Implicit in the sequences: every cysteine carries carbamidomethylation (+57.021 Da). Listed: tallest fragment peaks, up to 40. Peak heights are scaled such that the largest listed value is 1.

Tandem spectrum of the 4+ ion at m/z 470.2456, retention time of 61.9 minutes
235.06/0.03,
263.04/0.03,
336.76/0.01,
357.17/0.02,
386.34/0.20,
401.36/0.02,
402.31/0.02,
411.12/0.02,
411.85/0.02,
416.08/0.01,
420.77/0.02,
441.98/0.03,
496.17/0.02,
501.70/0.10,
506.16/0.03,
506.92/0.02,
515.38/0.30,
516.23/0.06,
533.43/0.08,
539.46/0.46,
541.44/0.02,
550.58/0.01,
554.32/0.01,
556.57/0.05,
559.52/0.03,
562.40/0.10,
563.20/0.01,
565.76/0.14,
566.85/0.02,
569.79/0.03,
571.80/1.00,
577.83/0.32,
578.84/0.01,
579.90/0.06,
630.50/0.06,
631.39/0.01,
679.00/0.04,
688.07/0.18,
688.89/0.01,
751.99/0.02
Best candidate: [+27.9949]-FSLKDTEEEVRDIIR
Confidence: low
Not ruled out: FS[+27.9949]LKDTEEEVRDIIR [very low]
The doubt is over which residue is modified.
Organism: Mus musculus
Peak annotations for the leading candidate: 386.34 [y6 2+]; 515.38 [y8 2+]; 579.90 [y9 2+]; 630.50 [y10 2+]; 688.07 [y11 2+]; 501.70 [y12 3+]; 539.46 [y13 3+]; 263.04 [b2]; 235.06 [a2]

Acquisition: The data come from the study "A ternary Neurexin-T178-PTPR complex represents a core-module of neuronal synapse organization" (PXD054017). The study covers Mus musculus and Rattus norvegicus. The sample: material: brain membrane fraction; treatment: affinity purification with anti-GBRG2; method: Orbitrap Elite, CID top10. Digestion enzyme: trypsin. Expect fragment mass errors of up to 0.5 m/z.